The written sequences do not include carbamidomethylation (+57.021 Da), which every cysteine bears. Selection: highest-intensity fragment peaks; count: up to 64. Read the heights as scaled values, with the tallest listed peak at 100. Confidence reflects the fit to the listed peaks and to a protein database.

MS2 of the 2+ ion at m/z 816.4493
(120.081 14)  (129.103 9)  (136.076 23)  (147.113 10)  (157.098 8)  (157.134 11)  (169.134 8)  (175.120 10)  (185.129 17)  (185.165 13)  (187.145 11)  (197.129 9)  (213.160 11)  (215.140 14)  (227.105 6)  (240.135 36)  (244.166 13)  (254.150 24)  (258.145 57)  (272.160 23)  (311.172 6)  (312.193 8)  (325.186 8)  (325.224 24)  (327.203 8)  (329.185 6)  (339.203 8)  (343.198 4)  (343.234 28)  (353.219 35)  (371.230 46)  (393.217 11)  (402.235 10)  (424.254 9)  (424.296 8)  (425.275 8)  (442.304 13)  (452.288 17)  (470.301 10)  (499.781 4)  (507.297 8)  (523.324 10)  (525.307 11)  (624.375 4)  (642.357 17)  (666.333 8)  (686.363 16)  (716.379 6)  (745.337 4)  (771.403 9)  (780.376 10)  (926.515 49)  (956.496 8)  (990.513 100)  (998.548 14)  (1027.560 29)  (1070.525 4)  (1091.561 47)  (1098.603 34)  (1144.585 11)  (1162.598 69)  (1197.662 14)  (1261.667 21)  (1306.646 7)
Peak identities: 147.113: y1 +K, 393.217: y3 +M[Oxidation]V, 666.333: y5 +CL, 780.376: y6 +N, 990.513: y8 +PL, 1091.561: y9 +T, 1162.598: y10 +A, 1261.667: y11 +V, 157.098: b2 +VG, 258.145: b3 +T, 371.230: b4 +L, 470.301: b5 +V, 716.379: y6-CH4SO, 926.515: y8-CH4SO, 1027.560: y9-CH4SO, 1098.603: y10-CH4SO, 1144.585: y10-H2O, 1197.662: y11-CH4SO, 240.135: b3-H2O, 353.219: b4-H2O, 452.288: b5-H2O, 523.324: b6-H2O, 624.375: b7-H2O, 129.103: a2, 343.234: a4, 442.304: a5, 185.165: internal LV-CO, 187.145: internal TL-CO, 197.129: internal TL-H2O, 213.160: internal LV, 215.140: internal TL, 254.150: internal GTL-H2O, 272.160: internal GTL, 312.193: internal TPL, 325.186: internal PLN, 745.337: internal PLNCLM[Oxidation]
Match: VGTLVATPLNCLM[Oxidation]VK (prob. 99%)
Mass error: +3.3 ppm; Explained intensity: 74%; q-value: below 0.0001; Organism: Paracoccus denitrificans; Precursor neutral mass: 1630.884 Da; Order not fixed by the main ion series: V1-G2, P8-L9, C11-L12, M13-V14

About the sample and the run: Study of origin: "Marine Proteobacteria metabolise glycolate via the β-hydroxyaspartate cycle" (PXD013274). Source organism: Paracoccus denitrificans PD1222. Sample details: strain: PD1222; material: cells; time: mid-exponential phase; extract: SDS lysate, tryptic peptides (SP3). The proteins underwent trypsin digestion. Note that the instrument was Q Exactive.